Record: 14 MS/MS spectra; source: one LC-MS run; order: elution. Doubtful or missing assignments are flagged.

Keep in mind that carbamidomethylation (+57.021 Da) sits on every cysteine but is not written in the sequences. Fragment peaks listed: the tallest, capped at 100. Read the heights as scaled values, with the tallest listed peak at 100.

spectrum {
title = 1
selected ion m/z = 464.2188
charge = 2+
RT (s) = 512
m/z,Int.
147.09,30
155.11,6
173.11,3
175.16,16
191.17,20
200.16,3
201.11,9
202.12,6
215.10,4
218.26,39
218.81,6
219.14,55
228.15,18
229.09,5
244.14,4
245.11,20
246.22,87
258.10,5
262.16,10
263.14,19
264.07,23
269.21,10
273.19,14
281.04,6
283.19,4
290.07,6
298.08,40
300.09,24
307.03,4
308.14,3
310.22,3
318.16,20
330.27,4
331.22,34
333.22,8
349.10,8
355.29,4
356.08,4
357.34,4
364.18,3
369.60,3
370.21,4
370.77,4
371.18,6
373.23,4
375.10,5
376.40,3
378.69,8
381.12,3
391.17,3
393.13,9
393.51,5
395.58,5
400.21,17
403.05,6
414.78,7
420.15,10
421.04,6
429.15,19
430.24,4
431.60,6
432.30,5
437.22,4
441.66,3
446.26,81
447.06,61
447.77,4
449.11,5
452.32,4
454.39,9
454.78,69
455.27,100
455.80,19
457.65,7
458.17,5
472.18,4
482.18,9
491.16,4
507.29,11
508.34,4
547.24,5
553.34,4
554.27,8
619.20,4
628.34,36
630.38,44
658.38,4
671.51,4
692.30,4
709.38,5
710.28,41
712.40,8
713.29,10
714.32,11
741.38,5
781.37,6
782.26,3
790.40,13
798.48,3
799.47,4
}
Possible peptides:
#1 HCPLSDAK (confident)
Explained intensity: 26%
Observed mass: 926.423 Da
Residues whose order the peaks leave open: P3-L4
Matched peaks:
147.09	y1
200.16	y2-18
201.11	y2-17
218.26	y2
298.08	b2
333.22	y3
420.15	y4
455.27	precursor-18^2
630.38	y6
692.30	b6-18
710.28	b6
781.37	b7
782.26	b7 M+1
790.40	y7

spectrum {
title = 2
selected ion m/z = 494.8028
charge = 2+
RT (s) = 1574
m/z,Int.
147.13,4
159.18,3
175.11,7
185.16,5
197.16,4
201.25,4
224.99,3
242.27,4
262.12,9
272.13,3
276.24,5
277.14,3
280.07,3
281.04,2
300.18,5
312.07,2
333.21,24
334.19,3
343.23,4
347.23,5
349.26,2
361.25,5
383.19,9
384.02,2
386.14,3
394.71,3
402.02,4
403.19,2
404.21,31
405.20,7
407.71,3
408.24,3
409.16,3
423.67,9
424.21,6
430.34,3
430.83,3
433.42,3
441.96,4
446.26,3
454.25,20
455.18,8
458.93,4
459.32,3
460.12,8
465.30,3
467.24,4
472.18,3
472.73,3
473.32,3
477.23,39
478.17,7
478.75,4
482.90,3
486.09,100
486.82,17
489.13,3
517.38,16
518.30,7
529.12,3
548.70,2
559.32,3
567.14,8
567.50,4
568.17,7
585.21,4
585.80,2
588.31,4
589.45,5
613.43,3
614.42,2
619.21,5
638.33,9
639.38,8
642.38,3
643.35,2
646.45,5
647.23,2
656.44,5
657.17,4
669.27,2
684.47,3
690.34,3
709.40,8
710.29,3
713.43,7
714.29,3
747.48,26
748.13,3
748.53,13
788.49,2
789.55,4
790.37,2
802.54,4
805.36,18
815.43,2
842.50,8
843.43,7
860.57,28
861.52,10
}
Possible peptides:
#1 KLTSVIAEK (confident)
Explained intensity: 31%
Observed mass: 987.591 Da
Residues whose order the peaks leave open: V5-I6
Matched peaks:
147.13	y1
242.27	b2
276.24	y2
343.23	b3
347.23	y3
430.34	b4
486.09	precursor-18^2
559.32	y5
642.38	b6
646.45	y6
713.43	b7
714.29	b7 M+1
747.48	y7
842.50	b8
860.57	y8
861.52	y8 M+1

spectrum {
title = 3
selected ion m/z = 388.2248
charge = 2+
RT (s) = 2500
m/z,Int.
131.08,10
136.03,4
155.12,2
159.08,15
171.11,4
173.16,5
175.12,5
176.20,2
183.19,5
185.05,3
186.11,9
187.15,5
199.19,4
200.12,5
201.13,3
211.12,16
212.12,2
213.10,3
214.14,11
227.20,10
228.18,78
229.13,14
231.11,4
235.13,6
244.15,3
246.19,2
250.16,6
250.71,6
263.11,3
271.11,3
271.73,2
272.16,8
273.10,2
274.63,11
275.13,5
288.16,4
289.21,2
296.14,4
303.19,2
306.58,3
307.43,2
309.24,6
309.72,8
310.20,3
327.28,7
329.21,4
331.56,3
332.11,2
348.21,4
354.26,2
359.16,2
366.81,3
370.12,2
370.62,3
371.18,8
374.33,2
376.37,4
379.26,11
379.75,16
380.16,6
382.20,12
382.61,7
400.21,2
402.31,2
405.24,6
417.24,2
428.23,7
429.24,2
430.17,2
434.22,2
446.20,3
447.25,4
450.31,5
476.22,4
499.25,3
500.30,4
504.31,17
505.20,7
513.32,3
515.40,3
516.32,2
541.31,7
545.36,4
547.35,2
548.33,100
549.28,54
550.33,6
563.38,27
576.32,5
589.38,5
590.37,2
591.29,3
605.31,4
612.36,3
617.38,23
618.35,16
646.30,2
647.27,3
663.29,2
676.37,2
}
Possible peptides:
#1 YAIVGPR (fairly confident)
#2 IAYGVPR (doubtful)
Explained intensity: 11%
Observed mass: 774.435 Da
Residues whose order the peaks leave open: none
Matched peaks for the leading candidate:
175.12	y1
235.13	b2
272.16	y2
329.21	y3
348.21	b3
379.26	precursor-18^2
428.23	y4
447.25	b4
504.31	b5
505.20	b5 M+1
541.31	y5
612.36	y6

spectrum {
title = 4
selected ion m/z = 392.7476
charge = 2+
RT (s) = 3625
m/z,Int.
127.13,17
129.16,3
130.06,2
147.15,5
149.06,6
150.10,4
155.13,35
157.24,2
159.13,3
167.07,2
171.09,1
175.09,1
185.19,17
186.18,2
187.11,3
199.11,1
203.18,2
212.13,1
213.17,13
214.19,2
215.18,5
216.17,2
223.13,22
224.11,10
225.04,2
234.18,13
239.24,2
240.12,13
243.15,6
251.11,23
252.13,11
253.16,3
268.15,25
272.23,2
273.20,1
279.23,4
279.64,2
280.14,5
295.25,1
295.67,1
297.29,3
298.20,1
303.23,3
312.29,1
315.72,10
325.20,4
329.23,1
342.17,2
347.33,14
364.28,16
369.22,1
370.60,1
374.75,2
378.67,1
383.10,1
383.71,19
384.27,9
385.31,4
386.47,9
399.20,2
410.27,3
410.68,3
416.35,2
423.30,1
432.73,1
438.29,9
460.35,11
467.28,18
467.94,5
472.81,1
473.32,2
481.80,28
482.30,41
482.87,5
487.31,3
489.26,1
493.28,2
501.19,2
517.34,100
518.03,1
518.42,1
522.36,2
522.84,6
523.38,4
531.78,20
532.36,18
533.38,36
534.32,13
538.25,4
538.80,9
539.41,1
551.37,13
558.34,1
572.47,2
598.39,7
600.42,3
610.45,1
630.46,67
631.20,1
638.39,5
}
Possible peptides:
#1 GPLGLISK (confident)
Explained intensity: 52%
Observed mass: 783.481 Da
Residues whose order the peaks leave open: none
Matched peaks:
127.13	a2
129.16	y1-18
147.15	y1
155.13	b2
234.18	y2
240.12	a3
268.15	b3
315.72	y6^2
325.20	b4
347.33	y3
364.28	y7^2
383.71	precursor-18^2
410.27	a5
438.29	b5
460.35	y4
517.34	y5
523.38	a6
533.38	b6-18
534.32	b6-18 M+1
551.37	b6
630.46	y6
638.39	b7

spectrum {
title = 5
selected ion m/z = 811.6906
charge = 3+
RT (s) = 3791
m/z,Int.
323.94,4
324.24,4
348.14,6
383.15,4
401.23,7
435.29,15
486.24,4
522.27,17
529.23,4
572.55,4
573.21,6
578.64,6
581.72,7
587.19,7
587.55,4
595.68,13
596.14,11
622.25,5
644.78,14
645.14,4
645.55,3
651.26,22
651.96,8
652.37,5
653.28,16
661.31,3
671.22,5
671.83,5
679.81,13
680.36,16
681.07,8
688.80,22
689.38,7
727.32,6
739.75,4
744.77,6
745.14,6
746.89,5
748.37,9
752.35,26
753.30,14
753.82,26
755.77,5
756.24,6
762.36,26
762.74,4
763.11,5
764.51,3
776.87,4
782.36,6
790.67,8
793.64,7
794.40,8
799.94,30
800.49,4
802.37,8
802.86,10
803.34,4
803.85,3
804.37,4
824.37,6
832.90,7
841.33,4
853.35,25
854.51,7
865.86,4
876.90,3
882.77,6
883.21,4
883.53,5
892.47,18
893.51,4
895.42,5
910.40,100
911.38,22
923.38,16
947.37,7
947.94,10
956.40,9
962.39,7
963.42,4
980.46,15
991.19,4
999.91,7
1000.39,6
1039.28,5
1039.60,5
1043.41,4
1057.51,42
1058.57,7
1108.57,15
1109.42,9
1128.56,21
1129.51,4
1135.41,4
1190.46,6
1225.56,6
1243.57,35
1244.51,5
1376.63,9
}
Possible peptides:
#1 WHQDNQNGPIDAFGTTESSSNK (confident)
Explained intensity: 57%
Observed mass: 2432.050 Da
Residues whose order the peaks leave open: W1-H2, Q3-N5, Q6-N7, P9-I10, S20-K22
Matched peaks:
324.24	b2
348.14	y3
435.29	y4
522.27	y5
595.68	b10^2
622.25	y12^2
651.26	y6
653.28	b11^2 or a5
679.81	b12-18^2
688.80	b12^2
727.32	y14^2
752.35	y7
753.30	y7 M+1
753.82	b13-17^2 or b13-18^2
762.36	b13^2
790.67	b14^2
853.35	y8
854.51	y8 M+1
876.90	y17^2
910.40	y9
911.38	y9 M+1
923.38	b7
956.40	b17^2
962.39	b8-18
980.46	b8
999.91	b18^2
1057.51	y10
1058.57	y10 M+1
1128.56	y11
1129.51	y11 M+1
1190.46	b10
1243.57	y12
1244.51	y12 M+1
1376.63	b12

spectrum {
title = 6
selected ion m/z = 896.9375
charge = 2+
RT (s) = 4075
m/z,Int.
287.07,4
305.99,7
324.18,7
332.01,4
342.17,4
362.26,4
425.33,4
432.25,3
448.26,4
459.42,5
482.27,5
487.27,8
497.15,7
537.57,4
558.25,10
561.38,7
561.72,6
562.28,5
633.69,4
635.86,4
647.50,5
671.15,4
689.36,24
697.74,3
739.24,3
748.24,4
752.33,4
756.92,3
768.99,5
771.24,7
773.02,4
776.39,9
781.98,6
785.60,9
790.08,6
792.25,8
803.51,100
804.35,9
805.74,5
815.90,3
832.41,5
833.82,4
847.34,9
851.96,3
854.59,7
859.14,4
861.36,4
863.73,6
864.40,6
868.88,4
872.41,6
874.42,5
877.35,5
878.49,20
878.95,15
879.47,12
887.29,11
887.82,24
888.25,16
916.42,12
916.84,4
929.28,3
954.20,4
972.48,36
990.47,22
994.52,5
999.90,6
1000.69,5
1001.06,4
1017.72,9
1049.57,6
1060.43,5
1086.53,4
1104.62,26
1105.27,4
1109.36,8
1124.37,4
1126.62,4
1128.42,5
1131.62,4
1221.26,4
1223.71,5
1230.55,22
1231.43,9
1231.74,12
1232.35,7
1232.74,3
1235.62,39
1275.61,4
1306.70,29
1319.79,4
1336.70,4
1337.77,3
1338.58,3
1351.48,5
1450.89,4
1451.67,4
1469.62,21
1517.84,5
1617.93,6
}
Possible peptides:
#1 VSHYAMSTIPSTLEEK (confident)
Explained intensity: 48%
Observed mass: 1791.860 Da
Residues whose order the peaks leave open: S2-H3, P10-T12, L13-E14, E15-K16
Matched peaks:
324.18	b3
487.27	b4
558.25	b5
689.36	b6
776.39	b7
803.51	y7
804.35	y7 M+1
847.34	y15^2
877.35	b8
887.82	precursor-18^2
916.42	y8
972.48	b9-18
990.47	b9
1017.72	y9
1086.53	y10-18
1104.62	y10
1235.62	y11
1275.61	b12
1306.70	y12
1451.67	y13-18
1469.62	y13
1517.84	b14

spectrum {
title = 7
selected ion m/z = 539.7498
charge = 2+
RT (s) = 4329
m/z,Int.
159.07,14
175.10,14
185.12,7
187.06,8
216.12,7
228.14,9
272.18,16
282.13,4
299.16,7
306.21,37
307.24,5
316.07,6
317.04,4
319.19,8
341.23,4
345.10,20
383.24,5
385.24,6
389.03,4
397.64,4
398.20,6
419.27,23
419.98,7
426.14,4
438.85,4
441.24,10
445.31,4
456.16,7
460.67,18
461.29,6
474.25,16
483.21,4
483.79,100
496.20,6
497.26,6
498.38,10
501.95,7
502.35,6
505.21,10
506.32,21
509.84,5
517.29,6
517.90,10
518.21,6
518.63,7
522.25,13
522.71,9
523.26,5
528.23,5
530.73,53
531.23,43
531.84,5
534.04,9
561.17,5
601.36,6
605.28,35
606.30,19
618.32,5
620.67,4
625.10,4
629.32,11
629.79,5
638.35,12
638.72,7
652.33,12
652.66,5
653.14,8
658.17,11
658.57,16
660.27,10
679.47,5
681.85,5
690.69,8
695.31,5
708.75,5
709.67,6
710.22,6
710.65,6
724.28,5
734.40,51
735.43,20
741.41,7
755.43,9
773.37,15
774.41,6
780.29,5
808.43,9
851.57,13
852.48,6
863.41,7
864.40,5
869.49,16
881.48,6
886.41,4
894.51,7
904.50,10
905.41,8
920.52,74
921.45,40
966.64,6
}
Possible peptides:
#1 SAGEEWLMR (confident)
Explained intensity: 41%
Observed mass: 1077.485 Da
Residues whose order the peaks leave open: S1-A2
Matched peaks:
175.10	y1
216.12	b3
306.21	y2
345.10	b4
419.27	y3
456.16	b5-18
460.67	y7^2
474.25	b5
530.73	precursor-18^2
605.28	y4
660.27	b6
734.40	y5
735.43	y5 M+1
755.43	b7-18
773.37	b7
774.41	b7 M+1
863.41	y6
864.40	y6 M+1
886.41	b8-18
904.50	b8
920.52	y7
921.45	y7 M+1

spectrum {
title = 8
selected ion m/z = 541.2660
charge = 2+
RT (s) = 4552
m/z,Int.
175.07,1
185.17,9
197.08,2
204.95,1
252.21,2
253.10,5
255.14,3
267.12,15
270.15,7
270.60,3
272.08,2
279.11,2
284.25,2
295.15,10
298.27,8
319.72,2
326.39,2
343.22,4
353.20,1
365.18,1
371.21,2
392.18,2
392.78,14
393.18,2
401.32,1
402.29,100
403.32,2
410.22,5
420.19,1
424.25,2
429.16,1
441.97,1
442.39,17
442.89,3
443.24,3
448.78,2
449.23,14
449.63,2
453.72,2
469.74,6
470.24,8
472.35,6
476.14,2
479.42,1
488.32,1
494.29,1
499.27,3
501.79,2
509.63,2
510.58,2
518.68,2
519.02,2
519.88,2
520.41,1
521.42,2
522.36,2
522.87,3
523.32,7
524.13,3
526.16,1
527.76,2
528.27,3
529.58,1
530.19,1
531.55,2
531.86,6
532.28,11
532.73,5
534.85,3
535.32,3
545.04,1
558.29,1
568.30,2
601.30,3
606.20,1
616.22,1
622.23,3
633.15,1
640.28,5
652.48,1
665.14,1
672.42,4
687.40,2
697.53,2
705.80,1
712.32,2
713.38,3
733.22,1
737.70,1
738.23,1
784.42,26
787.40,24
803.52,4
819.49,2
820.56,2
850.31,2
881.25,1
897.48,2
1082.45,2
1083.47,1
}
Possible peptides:
#1 FFDETPLGR (confident)
Explained intensity: 21%
Observed mass: 1080.517 Da
Residues whose order the peaks leave open: E4-T5, P6-R9
Matched peaks:
267.12	a2
295.15	b2
410.22	b3
442.39	y4
532.28	precursor-18^2
622.23	b5-18
640.28	b5
672.42	y6
787.40	y7

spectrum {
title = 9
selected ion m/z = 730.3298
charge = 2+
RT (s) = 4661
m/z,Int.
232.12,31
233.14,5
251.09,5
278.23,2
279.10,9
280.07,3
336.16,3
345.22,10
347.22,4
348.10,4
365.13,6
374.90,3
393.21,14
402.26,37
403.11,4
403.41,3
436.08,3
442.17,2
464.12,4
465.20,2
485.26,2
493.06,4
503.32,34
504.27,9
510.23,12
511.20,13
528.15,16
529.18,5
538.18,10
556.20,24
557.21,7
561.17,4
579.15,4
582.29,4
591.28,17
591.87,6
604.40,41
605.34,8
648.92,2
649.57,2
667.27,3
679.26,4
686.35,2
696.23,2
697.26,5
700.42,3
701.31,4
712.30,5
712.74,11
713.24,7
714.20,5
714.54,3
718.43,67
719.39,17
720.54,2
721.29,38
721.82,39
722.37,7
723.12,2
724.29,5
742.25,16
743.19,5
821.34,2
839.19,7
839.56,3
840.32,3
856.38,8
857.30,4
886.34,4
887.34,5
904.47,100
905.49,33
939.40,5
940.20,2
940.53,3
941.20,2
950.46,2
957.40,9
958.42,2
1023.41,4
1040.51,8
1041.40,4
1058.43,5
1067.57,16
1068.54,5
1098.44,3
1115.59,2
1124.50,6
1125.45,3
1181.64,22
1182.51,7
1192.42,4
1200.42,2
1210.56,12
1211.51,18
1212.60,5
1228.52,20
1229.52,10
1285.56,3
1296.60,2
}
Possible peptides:
#1 YDGGYWNTTGIGR (confident)
Explained intensity: 76%
Observed mass: 1458.645 Da
Residues whose order the peaks leave open: none
Matched peaks:
232.12	y2
251.09	a2
279.10	b2
336.16	b3
345.22	y3
365.13	a4
393.21	b4
402.26	y4
403.11	y4 M+1
485.26	y5-18
503.32	y5
504.27	y5 M+1
528.15	a5
538.18	b5-18
556.20	b5
557.21	b5 M+1
591.28	y11^2
604.40	y6
605.34	y6 M+1
700.42	y7-18
718.43	y7
719.39	y7 M+1
721.82	precursor-18^2
724.29	b6-18
742.25	b6
743.19	b6 M+1
856.38	b7
857.30	b7 M+1
904.47	y8
905.49	y8 M+1
939.40	b8-18
940.20	b8-18 M+1
957.40	b8
958.42	b8 M+1
1040.51	b9-18
1058.43	b9
1067.57	y9
1068.54	y9 M+1
1098.44	b10-17
1115.59	b10
1124.50	y10
1125.45	y10 M+1
1181.64	y11
1182.51	y11 M+1
1210.56	b11-18
1211.51	b11-17
1212.60	b11-17 M+1
1228.52	b11
1229.52	b11 M+1
1285.56	b12
1296.60	y12

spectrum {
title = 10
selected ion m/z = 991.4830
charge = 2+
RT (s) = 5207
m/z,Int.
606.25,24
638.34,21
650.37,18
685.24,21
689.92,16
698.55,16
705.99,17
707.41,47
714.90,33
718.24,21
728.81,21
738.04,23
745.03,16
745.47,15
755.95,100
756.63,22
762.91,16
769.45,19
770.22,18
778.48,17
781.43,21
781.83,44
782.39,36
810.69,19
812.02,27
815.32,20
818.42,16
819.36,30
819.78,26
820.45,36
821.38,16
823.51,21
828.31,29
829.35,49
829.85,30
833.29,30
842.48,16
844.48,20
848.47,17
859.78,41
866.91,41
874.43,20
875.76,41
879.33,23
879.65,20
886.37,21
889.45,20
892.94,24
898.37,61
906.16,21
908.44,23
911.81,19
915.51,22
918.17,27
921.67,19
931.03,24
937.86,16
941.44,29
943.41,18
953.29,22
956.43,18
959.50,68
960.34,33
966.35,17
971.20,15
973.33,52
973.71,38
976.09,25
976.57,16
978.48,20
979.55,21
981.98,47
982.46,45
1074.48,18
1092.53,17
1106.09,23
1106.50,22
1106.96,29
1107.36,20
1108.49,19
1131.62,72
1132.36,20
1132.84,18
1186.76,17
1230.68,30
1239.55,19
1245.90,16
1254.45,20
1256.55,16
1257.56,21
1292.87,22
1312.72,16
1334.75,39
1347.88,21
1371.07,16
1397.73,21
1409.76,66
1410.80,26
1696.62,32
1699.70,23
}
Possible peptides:
#1 SFAEGM(ox)LVGTEVYHNLAK (fairly confident)
Explained intensity: 12%
Observed mass: 1980.951 Da
Residues whose order the peaks leave open: S1-L7, Y13-K18
Matched peaks:
745.47	y6
823.51	a8
833.29	b8-18
844.48	y7
908.44	b9
973.33	y8
982.46	precursor-18^2
1074.48	y9
1131.62	y10
1230.68	y11

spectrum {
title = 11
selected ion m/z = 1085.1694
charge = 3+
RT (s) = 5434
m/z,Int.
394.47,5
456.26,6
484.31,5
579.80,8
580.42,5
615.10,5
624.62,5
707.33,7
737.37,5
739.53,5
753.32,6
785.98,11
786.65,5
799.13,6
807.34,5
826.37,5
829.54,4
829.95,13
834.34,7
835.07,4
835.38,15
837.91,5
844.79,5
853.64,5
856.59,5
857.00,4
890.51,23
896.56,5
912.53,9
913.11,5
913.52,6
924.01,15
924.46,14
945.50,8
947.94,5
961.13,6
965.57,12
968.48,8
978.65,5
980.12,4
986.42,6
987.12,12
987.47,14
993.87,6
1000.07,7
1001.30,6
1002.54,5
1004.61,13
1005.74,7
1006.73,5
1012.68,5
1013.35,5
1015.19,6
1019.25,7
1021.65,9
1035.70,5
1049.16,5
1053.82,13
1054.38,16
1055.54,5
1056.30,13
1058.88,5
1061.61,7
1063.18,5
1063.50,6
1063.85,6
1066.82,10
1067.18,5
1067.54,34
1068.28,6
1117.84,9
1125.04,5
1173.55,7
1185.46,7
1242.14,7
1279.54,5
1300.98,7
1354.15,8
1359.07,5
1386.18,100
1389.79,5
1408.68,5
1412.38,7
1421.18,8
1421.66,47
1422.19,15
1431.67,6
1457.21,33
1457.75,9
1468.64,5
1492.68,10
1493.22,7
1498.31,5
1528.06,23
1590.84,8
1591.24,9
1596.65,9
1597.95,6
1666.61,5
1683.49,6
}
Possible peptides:
#1 AQAAAAGNDDMMGGM(ox)GMSPNLEINPTHPVVLK (tentative)
#2 AQAAAAGNDDMMGGMGM(ox)SPNLEINPTHPVVLK (doubtful)
#3 AQAAAAGNDDM(ox)MGGMGMSPNLEINPTHPVVLK (doubtful)
#4 AQAAAAGNDDMM(ox)GGMGMSPNLEINPTHPVVLK (doubtful)
Observed mass: 3252.486 Da
Matched peaks for the leading candidate:
484.31	b6
753.32	b9-17
785.98	y14^2
829.95	y15^2
890.51	y8
924.46	y26^3
987.47	y9-17
1004.61	y9 or b21^2
1054.38	y20^2
1117.84	y10
1408.68	b15
1421.66	y27^2
1492.68	y29^2
1528.06	y30^2
1596.65	b17

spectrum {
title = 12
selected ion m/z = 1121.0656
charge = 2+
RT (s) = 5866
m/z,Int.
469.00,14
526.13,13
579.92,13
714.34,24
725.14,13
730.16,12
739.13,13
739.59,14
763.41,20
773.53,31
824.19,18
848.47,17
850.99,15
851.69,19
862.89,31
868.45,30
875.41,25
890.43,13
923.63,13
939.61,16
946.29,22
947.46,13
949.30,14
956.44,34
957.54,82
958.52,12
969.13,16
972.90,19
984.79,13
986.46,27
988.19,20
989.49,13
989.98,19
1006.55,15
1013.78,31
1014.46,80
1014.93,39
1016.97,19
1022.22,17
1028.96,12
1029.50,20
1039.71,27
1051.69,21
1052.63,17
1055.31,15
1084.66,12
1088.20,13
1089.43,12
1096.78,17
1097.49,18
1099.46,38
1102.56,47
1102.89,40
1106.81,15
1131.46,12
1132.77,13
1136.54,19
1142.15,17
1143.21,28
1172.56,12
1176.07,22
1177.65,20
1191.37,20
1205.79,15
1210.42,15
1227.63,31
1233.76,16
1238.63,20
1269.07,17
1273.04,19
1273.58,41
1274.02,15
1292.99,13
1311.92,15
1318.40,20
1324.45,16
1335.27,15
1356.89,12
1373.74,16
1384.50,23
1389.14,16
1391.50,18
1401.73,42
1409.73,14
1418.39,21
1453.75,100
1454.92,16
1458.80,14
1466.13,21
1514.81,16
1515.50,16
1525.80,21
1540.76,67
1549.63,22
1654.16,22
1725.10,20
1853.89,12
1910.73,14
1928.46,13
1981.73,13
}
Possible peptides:
#1 AAVDCPILQCVGPSSINQAIK (fairly confident)
Explained intensity: 19%
Observed mass: 2240.117 Da
Residues whose order the peaks leave open: A1-C5, P6-I7, C10-V11, P13-S14, S15-Q18, A19-K21
Matched peaks:
773.53	y7
862.89	y16^2
939.61	y9-18
957.54	y9
958.52	y9 M+1
1014.46	y10
1227.63	b11
1273.58	y12
1401.73	y13
1514.81	y14
1725.10	y16
1910.73	b18

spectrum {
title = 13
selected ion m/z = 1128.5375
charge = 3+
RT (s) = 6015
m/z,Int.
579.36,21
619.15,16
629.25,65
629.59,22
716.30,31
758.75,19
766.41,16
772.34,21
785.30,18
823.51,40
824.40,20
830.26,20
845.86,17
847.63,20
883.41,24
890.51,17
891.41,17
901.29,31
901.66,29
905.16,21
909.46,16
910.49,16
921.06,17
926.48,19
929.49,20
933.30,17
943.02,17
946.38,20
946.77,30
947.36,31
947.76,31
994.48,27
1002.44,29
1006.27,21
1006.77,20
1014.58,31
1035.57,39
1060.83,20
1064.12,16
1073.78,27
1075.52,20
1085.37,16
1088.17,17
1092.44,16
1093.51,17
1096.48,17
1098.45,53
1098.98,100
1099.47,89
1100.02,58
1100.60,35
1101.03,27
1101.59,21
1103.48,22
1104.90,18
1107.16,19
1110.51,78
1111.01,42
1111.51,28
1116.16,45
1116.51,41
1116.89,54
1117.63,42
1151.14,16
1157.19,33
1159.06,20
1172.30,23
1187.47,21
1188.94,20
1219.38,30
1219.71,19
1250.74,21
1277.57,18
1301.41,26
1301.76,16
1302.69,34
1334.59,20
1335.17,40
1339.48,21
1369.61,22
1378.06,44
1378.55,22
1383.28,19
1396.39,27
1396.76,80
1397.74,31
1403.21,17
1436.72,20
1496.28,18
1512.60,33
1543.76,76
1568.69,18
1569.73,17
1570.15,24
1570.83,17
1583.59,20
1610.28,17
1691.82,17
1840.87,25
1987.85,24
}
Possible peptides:
#1 FSGSTVNSKPSWSASGLFFGPNNLANSPPCAGK (fairly confident)
Explained intensity: 27%
Observed mass: 3382.591 Da
Residues whose order the peaks leave open: F1-V6, N7-S8, K9-S11, W12-A14, S15-L17, G20-N23, P28-K33
Matched peaks:
579.36	b6
629.25	y6
716.30	y7
830.26	y8
845.86	y16^2
847.63	b17^2
883.41	y9-18
890.51	b9-18
901.29	y9
921.06	b18^2
994.48	b19^2
1014.58	y10
1075.52	b11-17
1092.44	b11
1277.57	b25^2
1302.69	y25^2
1334.59	b26^2
1378.06	b27^2
1396.76	y14
1397.74	y14 M+1
1403.21	y27^2
1436.72	b14
1543.76	y15
1840.87	b18
1987.85	b19

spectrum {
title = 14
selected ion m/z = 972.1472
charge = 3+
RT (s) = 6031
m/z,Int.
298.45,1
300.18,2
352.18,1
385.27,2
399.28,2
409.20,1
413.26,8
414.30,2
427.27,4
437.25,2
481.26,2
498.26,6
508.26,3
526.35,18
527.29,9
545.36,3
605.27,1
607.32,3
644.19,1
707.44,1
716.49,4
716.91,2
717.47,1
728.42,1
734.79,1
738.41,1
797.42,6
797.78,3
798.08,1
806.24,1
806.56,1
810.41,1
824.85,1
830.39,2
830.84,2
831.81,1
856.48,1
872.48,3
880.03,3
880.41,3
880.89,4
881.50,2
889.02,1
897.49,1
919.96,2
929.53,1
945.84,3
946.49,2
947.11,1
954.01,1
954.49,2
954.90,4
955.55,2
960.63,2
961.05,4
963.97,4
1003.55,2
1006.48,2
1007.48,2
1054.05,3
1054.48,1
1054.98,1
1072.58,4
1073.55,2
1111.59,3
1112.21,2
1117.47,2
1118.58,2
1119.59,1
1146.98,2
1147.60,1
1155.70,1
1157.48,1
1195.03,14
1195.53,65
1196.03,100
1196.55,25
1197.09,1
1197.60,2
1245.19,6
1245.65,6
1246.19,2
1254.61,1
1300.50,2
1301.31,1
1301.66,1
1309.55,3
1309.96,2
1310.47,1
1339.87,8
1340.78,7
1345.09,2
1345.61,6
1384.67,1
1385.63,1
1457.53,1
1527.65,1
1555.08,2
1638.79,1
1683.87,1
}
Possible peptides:
#1 LLAEVPADTDMPMVRPGDASVAAPFTSR (fairly confident)
Explained intensity: 24%
Observed mass: 2913.420 Da
Residues whose order the peaks leave open: L1-E4, P6-M11, P12-V14, R15-D18, A19-A23, P24-R28
Matched peaks:
427.27	b4
508.26	b5-18
526.35	b5
607.32	y5
716.49	y14^2
880.03	y17^2
954.90	b18^2
1007.48	b10-18
1195.53	y23^2

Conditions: The sample was taken from Prymnesium parvum. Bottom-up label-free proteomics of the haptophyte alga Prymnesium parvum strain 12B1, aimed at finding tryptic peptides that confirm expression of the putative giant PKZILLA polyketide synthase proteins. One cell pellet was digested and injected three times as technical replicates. Recorded for this sample: strain: 12B1; material: lyophilized cell pellet; extract: tryptic peptides (urea/SDS lysate). Proteins were digested with trypsin. Tandem mass spectra were obtained on Orbitrap Fusion by means of CID fragmentation. Fragment masses are of low resolution, good to about 0.5 m/z.